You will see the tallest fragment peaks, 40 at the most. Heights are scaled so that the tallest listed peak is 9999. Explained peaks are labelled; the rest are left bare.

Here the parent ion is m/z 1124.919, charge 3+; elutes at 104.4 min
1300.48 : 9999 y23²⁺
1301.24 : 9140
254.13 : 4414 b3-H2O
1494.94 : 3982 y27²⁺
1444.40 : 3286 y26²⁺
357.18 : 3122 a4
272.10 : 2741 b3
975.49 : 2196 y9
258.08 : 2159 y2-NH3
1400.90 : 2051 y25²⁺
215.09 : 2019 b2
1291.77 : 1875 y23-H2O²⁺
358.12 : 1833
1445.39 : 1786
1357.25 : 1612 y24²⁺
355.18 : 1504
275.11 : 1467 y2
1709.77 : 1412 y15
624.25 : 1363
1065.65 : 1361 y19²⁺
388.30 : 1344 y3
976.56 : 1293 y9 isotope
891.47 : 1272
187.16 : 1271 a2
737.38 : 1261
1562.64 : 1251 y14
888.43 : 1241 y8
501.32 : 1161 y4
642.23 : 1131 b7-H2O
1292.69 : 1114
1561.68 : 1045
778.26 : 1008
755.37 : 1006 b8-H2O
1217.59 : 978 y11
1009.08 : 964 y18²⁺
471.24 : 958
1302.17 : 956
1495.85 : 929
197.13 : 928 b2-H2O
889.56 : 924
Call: LTGLTSSIPEMILGHLFSQ[Deamidated]EELSGNSELIQK (0.85); LTGLTSSIPEMILGHLFSQEELSGN[Deamidated]SELIQK (0.05)
Positional isomers that this scan does not fully resolve.
PTMs: deamidation on Q19 | Calculated monoisotopic mass: 3371.7170 Da | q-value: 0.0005 | Measured neutral mass: 3371.735 Da | Order not shown by the fragments: L1-T2, P9-I12, G14-L16, S18-E20, E21-L22, G24-E27, Q30-K31

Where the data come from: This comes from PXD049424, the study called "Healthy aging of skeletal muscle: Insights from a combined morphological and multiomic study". In terms of species, the sample is from Homo sapiens. Sample details: material: skeletal muscle biopsy; clinical group: healthy (no neuromuscular disorder); extract: whole tissue protein lysate, tryptic digest. Digest: trypsin. The instrument in this experiment was Orbitrap Fusion Lumos; ions were fragmented by HCD. Fragment tolerance: 0.5 m/z.